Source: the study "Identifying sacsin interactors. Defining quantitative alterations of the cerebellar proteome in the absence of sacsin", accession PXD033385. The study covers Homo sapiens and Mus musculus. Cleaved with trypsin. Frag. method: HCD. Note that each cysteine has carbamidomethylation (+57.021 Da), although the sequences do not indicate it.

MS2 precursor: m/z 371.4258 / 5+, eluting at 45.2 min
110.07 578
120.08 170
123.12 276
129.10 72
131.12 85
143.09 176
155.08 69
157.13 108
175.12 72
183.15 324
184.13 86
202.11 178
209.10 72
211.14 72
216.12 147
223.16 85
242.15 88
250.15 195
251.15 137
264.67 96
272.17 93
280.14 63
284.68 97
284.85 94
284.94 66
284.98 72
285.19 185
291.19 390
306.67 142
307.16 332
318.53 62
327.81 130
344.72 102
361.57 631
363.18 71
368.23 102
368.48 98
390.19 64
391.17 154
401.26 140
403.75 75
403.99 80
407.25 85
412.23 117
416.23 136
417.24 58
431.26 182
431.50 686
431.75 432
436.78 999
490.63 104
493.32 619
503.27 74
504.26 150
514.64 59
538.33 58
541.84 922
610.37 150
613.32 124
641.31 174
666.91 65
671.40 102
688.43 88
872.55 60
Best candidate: LQAAHLHPIAIFIRPR, 99%
PTMs: none; Chemical formula: C87H141N27O18; Calculated mass: 1852.0948 Da; Share of listed intensity explained: 51%; Precursor neutral mass: 1852.093 Da; Stretches of unproven order: L1-Q2, F12-R14
Marked peaks: immonium H 110.07; immonium F 120.08; y1 175.12; internal PI-CO 183.15; internal AH 209.10; internal PI 211.14; internal HL-CO 223.16; b2 242.15; internal HL 251.15; y2 272.17; internal AAH 280.14; y5^2+ 344.72; y9^3+ 361.57; y6^2+ 401.26; y10^3+ 407.25; y7^2+ 436.78; y12^3+ 490.63; y8^2+ 493.32; b5-H2O 503.27; b5-NH3 504.26; y9^2+ 541.84; y10^2+ 610.37; y11^2+ 666.91; y5-NH3 671.40; y5 688.43; y7 872.55